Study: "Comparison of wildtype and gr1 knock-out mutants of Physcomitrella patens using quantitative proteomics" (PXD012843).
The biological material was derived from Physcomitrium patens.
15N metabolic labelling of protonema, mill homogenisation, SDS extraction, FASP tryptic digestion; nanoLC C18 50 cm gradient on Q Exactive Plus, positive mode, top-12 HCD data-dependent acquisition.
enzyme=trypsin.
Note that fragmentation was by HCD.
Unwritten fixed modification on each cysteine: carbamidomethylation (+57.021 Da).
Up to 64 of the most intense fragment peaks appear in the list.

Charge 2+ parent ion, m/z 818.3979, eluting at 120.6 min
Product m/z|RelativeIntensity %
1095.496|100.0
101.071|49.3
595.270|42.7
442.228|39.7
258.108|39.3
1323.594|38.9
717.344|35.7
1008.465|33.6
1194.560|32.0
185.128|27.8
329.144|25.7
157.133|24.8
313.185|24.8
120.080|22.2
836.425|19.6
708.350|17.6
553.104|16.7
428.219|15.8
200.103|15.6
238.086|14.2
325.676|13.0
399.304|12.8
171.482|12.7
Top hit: LAQEVSGDQLGDEFK (confidence 0.99)
Formula: C70H110N18O27
Share of listed intensity explained: 87%
Stretches of unproven order: L1-A2, G7-D8, G11-K15
Annotated peaks: 595.270 -> y5; 708.350 -> y6; 836.425 -> y7; 1008.465 -> y9; 1095.496 -> y10; 1194.560 -> y11; 1323.594 -> y12; 185.128 -> b2; 313.185 -> b3; 442.228 -> b4; 717.344 -> y13-H2O++; 157.133 -> a2; 200.103 -> int(AQ); 258.108 -> int(QE); 329.144 -> int(AQE); 101.071 -> imm. Q; 120.080 -> imm. F